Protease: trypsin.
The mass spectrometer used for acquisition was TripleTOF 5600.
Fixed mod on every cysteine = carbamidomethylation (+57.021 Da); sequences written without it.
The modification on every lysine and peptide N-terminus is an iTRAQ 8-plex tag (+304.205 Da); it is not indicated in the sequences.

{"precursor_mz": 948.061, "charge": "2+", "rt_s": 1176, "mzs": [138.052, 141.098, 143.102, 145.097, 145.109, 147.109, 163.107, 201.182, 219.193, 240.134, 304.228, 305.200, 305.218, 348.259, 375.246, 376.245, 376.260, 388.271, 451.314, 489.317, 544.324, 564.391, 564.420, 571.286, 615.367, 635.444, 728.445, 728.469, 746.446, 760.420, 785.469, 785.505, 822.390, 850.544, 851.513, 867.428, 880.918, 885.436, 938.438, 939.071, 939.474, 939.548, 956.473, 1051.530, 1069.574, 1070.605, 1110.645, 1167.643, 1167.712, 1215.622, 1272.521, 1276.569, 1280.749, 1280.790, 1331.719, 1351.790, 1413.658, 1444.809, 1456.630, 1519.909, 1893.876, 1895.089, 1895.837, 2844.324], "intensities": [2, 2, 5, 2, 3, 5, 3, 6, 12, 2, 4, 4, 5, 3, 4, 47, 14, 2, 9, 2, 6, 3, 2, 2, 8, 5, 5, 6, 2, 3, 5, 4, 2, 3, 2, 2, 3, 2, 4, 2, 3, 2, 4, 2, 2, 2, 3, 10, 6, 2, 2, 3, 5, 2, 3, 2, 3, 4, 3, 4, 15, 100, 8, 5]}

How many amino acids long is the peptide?
Residue count: 13.

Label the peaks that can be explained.
mz,ion
451.314,y1 +K
564.391,y2 +I
635.444,y3 +A
850.544,y5 +SQ
1110.645,y7 +PY
1280.749,y9 +LG
1351.790,y10 +A
1519.909,y12 +PA
376.245,b1 +A
615.367,b4 +PAA
728.469,b5 +L
785.469,b6 +G
1331.719,b11
1444.809,b12 +I
348.259,a1
939.071,precursor-H2O^2
939.548,precursor-NH3^2
240.134,int. PAA

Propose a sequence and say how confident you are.
APAALGPYSQAIK - 99%

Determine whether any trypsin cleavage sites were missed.
No.

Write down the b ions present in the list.
b1, b4, b5, b6, b11 and b12.